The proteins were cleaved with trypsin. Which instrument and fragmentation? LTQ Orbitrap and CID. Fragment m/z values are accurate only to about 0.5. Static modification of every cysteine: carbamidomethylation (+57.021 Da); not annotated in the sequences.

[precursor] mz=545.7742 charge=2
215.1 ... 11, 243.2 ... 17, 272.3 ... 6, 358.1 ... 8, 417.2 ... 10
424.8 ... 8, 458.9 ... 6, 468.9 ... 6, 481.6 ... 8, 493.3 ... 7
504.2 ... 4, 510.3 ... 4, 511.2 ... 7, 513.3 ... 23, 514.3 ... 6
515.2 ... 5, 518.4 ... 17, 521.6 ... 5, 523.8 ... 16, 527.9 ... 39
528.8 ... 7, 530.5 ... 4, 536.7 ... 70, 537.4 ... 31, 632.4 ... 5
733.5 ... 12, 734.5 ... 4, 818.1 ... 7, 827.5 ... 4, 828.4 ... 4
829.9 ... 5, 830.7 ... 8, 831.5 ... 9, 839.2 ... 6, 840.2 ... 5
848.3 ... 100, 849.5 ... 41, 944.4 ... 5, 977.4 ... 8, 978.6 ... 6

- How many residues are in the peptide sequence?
  Residue count: 10.

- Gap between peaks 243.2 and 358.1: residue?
  The gap comes to 114.9. The residue that fits is aspartate (D), residue mass 115.0.

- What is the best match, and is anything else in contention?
  IEDTNTGNVK
How sure: 0.99

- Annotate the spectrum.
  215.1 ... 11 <a2>, 243.2 ... 17 <b2>, 272.3 ... 6 <none>, 358.1 ... 8 <b3>, 417.2 ... 10 <y4>
424.8 ... 8 <y8++>, 458.9 ... 6 <none>, 468.9 ... 6 <none>, 481.6 ... 8 <none>, 493.3 ... 7 <none>
504.2 ... 4 <none>, 510.3 ... 4 <none>, 511.2 ... 7 <none>, 513.3 ... 23 <none>, 514.3 ... 6 <none>
515.2 ... 5 <none>, 518.4 ... 17 <y5>, 521.6 ... 5 <none>, 523.8 ... 16 <none>, 527.9 ... 39 <none>
528.8 ... 7 <none>, 530.5 ... 4 <none>, 536.7 ... 70 <precursor-H2O++>, 537.4 ... 31 <none>, 632.4 ... 5 <y6>
733.5 ... 12 <y7>, 734.5 ... 4 <y7 isotope>, 818.1 ... 7 <none>, 827.5 ... 4 <b8-H2O>, 828.4 ... 4 <none>
829.9 ... 5 <none>, 830.7 ... 8 <none>, 831.5 ... 9 <y8-NH3>, 839.2 ... 6 <none>, 840.2 ... 5 <none>
848.3 ... 100 <y8>, 849.5 ... 41 <y8 isotope>, 944.4 ... 5 <b9>, 977.4 ... 8 <y9>, 978.6 ... 6 <y9 isotope>

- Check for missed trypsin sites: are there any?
  None.

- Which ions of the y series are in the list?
  y4, y5, y6, y7, y8 and y9.